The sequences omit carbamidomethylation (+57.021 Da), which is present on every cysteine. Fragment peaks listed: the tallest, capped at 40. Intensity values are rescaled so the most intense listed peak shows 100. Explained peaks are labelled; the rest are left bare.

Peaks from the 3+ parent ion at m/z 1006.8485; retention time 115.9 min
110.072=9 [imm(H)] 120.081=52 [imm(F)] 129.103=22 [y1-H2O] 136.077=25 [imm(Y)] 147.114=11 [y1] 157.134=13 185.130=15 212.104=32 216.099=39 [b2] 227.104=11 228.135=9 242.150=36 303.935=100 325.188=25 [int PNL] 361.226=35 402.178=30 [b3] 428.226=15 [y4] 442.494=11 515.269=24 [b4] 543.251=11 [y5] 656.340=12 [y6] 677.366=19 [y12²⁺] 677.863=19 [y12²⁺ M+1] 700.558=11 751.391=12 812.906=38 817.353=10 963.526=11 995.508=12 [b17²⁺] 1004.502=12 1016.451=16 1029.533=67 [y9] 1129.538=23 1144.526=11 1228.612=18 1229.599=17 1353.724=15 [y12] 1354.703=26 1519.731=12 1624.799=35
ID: SQWLSEKFNLGLDFPNLPYLIDGSHK
Match probability: 90%
Close rivals: none found
PTMs: none; Formula: C141H208N34O40; Calculated mass: 3017.5287 Da; Bond coverage: 9 of 25; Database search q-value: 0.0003; Observed mass: 3017.524 Da

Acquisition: Source organism: Mus musculus. The sample was digested using trypsin. How were the spectra acquired? On Q Exactive HF-X, using HCD.